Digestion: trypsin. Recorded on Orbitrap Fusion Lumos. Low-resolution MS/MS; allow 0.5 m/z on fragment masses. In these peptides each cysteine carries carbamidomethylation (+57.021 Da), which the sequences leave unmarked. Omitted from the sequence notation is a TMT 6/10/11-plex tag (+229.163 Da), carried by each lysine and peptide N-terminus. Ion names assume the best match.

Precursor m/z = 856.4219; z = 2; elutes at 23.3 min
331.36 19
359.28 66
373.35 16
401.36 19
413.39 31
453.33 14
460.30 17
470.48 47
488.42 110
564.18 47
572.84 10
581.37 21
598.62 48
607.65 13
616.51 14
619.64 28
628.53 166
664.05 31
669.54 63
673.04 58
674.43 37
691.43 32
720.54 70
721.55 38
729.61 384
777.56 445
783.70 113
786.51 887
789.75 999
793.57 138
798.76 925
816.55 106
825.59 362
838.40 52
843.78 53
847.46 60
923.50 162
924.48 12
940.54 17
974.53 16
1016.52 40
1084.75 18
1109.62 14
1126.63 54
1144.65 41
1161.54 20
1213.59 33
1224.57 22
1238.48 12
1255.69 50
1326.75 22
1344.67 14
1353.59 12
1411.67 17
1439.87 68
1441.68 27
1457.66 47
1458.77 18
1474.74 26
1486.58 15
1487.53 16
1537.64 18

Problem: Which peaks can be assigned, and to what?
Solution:
401.36: y3 +IIR
923.50: y7
1224.57: y9 +WD
359.28: b1 +E
488.42: b2 +E
674.43: b3 +W
789.75: b4 +D
1016.52: b6 +AR
1144.65: b7 +Q
598.62: y5-98
825.59: y7-98
413.39: y7-98^2
940.54: y8-98
1255.69: y10-98
628.53: y10-98^2
1213.59: b8-98
1326.75: b9-98
664.05: b9-98^2
1439.87: b10-98
720.54: b10-98^2
847.46: precursor-18^2
924.48: y7 M+1

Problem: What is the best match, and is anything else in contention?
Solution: EEWDARQS(ph)IIR
Match confidence: 99%

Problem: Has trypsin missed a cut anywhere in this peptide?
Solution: No cut occurred after R6, so the count is 1.

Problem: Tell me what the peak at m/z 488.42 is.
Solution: m/z 488.42: b2, the first 2 residues (EE), charge 1+.

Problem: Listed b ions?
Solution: b1, b2, b3, b4, b6 and b7.

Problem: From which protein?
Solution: ADP-ribosylation factor-like protein 6-interacting protein 4 (ARL6IP4, Q66PJ3), residues 175 to 185.